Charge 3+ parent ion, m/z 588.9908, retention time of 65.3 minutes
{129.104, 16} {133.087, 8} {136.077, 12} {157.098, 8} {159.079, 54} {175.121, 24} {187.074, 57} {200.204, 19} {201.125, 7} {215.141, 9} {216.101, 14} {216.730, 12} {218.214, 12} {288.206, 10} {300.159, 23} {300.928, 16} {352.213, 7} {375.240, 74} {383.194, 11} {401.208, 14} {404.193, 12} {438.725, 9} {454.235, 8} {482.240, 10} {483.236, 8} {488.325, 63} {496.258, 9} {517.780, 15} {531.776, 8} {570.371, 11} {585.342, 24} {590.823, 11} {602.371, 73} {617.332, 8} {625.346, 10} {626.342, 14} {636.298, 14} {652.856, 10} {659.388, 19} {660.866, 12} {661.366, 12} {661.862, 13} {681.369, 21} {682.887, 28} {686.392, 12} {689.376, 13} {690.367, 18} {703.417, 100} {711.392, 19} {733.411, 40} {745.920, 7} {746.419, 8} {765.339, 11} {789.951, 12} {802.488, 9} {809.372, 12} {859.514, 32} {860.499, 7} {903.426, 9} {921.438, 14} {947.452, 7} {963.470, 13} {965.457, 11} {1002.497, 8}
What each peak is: {"VG-CO internal": 129.104, "VG internal": 157.098, "a2": 159.079, "y1": 175.121, "b2": 187.074, "VT internal": 201.125, "LT internal": 215.141, "TN internal": 216.101, "y2": 288.206, "b3": 300.159, "y6++": 352.213, "y3": 375.240, "b4-H2O": 383.194, "b4": 401.208, "b5-H2O": 454.235, "y4": 488.325, "y5-NH3": 585.342, "y11++": 590.823, "y5": 602.371, "y13++": 682.887, "y6-NH3": 686.392, "y6": 703.417, "y14++": 733.411, "y15++": 789.951, "y7": 802.488, "y8": 859.514}
Best hit: DALTALAEVGVTNLSLR + a sodium ion in place of a proton (+21.982 Da) (site open)
P(correct): 90%
Measured neutral mass: 1763.951 Da

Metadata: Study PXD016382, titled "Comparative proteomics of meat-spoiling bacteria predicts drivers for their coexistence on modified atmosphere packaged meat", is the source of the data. Conditions of this sample: material: bacterial cells; medium: meat simulation medium; time: exponential growth phase. Digestion was done with trypsin. Run on Q Exactive HF-X, fragmented with HCD.